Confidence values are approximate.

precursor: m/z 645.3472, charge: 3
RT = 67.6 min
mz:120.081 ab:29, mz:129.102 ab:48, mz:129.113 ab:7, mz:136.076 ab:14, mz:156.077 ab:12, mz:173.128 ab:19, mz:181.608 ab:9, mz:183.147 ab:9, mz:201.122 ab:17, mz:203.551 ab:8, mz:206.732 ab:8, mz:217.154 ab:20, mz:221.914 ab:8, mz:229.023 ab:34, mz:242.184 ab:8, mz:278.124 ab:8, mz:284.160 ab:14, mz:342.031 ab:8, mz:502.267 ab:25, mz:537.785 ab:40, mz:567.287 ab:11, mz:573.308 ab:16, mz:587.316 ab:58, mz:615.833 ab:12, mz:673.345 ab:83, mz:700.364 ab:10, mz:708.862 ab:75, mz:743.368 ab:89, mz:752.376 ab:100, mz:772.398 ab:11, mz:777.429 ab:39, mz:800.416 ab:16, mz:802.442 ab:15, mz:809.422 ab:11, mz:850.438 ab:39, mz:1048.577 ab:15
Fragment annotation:
217.154 → y2
777.429 → b7
502.267 → b9^2
537.785 → b10^2
587.316 → b11^2
615.833 → b12^2
673.345 → b13^2
708.862 → b14^2
752.376 → b15^2
120.081 → b2-17^2
743.368 → b15-18^2
800.416 → b16-17^2
850.438 → b17-18^2
129.113 → a1
173.128 → internal SL-28
201.122 → internal SL
284.160 → internal SVP
Sequences that fit:
#1 RVSVPTHPEAVGDASLTVV, confident
Modifications: none
Calculated mass: 1933.0269 Da
Intensity explained: 72%
Backbone bonds with an ion: 9 of 18
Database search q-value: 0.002
Measured neutral mass: 1933.020 Da
Termini: one end was not made by the enzyme

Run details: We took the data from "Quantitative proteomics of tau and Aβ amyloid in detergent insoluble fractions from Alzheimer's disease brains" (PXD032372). The sample is from Homo sapiens. Conditions of this sample: material: frontal cortex; clinical group: Alzheimer's disease. Digestion: Lys-N. The spectra come from Orbitrap Eclipse, and fragmentation was by HCD.